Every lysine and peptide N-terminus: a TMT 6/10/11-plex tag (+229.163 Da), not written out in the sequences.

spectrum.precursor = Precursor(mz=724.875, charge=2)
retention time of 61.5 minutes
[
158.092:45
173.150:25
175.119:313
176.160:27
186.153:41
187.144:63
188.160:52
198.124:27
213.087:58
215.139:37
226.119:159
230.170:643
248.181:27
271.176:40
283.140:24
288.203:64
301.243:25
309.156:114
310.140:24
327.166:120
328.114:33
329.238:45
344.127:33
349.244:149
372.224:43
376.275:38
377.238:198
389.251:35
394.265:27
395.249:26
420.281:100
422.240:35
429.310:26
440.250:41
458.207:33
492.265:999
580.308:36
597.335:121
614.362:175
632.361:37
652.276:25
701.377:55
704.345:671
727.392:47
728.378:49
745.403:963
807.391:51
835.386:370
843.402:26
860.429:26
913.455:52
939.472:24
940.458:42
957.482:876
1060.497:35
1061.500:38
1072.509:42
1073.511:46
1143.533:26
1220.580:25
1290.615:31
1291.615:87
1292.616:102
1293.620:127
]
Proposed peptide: FDPDMPQTIR
How sure: secure, 99%
Formula: C61[13C]4H102N15[15N]O19S | Monoisotopic mass: 1447.7332 Da | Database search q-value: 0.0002 | Protein match: Protein couch potato (cpo, Q01617) | Species: Drosophila melanogaster | Precursor neutral mass: 1447.735 Da | Stretches of unproven order: P6-Q7
Peak labels: y1 175.119, y2 288.203, y3 389.251, y5 614.362, y6 745.403, y7 860.429, y8 957.482, y9 1072.509, b1 377.238, b2 492.265, b4 704.345, b5 835.386, b7 1060.497, y1-NH3 158.092, y2-NH3 271.176, y3-NH3 372.224, y5-NH3 597.335, y6-H2O 727.392, y6-NH3 728.378, y7-NH3 843.402, y8-H2O 939.472, y8-NH3 940.458, b8-H2O 1143.533, a1 349.244, a5 807.391, int. TI-CO 187.144, int. PQ-CO 198.124, int. DP 213.087, int. TI 215.139, int. PQ 226.119, int. PQT-H2O 309.156, int. PQT 327.166, int. DPD 328.114, int. PDM 344.127, int. PQTI 440.250, int. MPQT 458.207, intact tag 230.170, b7 M+1 1061.500, y9 M+1 1073.511

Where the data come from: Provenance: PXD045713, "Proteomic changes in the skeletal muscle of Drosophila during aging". The biological material was derived from Drosophila melanogaster. Recorded for this sample: run type: fraction series; strain: w1118; material: thorax (skeletal muscle), male; mixed conditions: age 1 week and 8 weeks; fraction: 13. Peptides were generated by digestion with trypsin. Instrument used: Orbitrap Fusion. Fragmentation used: HCD.